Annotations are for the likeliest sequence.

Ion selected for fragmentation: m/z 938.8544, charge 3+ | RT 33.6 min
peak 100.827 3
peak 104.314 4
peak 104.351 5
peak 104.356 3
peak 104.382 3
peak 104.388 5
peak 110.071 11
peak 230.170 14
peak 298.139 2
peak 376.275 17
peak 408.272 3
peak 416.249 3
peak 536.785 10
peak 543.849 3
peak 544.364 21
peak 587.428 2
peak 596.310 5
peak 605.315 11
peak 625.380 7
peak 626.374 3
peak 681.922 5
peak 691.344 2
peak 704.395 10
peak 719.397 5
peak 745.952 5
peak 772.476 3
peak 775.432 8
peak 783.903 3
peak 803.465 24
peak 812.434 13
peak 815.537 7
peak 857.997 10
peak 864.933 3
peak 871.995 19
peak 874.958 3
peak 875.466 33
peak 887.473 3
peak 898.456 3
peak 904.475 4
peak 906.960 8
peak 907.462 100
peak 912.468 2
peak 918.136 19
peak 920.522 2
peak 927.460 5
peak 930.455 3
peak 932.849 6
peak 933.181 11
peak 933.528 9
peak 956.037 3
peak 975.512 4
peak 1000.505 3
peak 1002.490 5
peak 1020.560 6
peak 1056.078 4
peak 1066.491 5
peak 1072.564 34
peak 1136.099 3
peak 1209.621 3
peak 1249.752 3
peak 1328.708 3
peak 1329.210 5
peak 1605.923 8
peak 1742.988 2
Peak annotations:
376.275	y1 +K(tmt)
544.364	y3 +PA
704.395	y4 +C(cam)
775.432	y5 +A
904.475	y6 +E
975.512	y7 +A
1072.564	y8 +P
536.785	y8++
1209.621	y9 +H
605.315	y9++
864.933	y13++
1000.505	y16++ +ASI
587.428	b1 +(tmt)-K(tmt)
815.537	b3 +LD
408.272	b3++
543.849	b6++ +ASI
1249.752	b7 +Y
625.380	b7++
681.922	b8++ +L
745.952	b9++ +Q
1605.923	b10 +D
803.465	b10++
1742.988	b11 +H
871.995	b11++
920.522	b12++ +P
956.037	b13++ +A
1020.560	b14++ +E
1056.078	b15++ +A
1136.099	b16++ +C(cam)
596.310	y9-H2O++
912.468	y14-H2O++
932.849	prec-H2O+++
933.181	prec-NH3+++
298.139	PAE internal
110.071	imm. H
230.170	whole tag
Proposed peptide: (tmt)-K(tmt)LDASIYLQDHPAEAC(cam)PAK(tmt)
Posterior probability: 99%
Precursor mass error: +2.1 ppm
Share of listed intensity explained: 51%
Bond coverage: 14 of 18
Protein: Alkyl hydroperoxide reductase C (DQK91_12665, A0A6P1ZEE0)
Species: Oceanidesulfovibrio marinus
Order not shown by the fragments: L2-D3, A4-I6, P17-A18

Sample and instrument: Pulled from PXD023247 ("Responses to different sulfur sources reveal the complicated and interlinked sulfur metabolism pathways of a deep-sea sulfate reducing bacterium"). The analysed material came from Oceanidesulfovibrio marinus. Recorded for this sample: run type: fraction series; strain: CS1; material: cells. Proteins were proteolysed with trypsin. Acquisition details: instrument Q Exactive Plus, fragmentation HCD.